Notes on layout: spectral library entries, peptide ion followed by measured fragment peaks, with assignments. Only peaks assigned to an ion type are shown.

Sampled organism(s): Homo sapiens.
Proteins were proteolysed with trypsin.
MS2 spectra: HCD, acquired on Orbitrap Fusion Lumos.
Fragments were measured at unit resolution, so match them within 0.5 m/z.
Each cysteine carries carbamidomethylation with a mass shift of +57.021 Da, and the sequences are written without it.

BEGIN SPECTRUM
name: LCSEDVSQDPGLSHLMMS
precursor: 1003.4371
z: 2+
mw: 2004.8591
246.08  23.9 a2
274.19  79.9 b2
490.13  21.5 b4
587.34  24.9 b5-H2O
605.35  51.0 b5
618.22  32.0 y5
704.27  22.3 b6
867.37  42.0 y16 2+
972.41  100.0 y9
973.36  47.3 y9 13C
1087.61  16.3 y10
1197.62  14.1 y11-H2O
1284.67  14.7 b12-NH3 or y12-H2O
1302.65  27.1 y12
1303.62  17.0 y12 13C
END SPECTRUM
Confidence in the match: 99%